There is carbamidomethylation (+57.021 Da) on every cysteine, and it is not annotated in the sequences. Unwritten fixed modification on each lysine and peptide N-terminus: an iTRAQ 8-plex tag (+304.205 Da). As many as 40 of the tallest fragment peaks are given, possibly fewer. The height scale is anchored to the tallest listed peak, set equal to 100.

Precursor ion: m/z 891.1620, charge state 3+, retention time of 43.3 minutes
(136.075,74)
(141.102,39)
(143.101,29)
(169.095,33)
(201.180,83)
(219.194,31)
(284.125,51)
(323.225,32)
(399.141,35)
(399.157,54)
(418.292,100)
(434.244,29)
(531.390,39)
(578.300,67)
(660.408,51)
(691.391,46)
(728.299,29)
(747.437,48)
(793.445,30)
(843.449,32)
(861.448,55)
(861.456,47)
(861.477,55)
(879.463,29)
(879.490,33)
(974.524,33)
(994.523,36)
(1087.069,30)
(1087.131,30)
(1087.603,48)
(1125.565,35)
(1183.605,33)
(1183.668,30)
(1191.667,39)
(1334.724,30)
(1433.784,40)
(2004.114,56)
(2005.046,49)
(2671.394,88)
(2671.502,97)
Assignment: LLEYGNMLVQEQENVKR (strong)
Modifications: only the fixed ones; Elemental formula: C103[13C]14H195N31[15N]2O35S; Intensity explained: 15%; Cleavages seen: 4 of 16; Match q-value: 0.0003; Precursor neutral mass: 2670.464 Da
Ion assignments:
418.292	b1
136.075	imm Y
1433.784	y9
531.390	b2
1334.724	y8

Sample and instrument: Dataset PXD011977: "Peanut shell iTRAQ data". Species of origin: Arachis hypogaea. Digestion protease: trypsin. The mass spectrometer was TripleTOF 5600.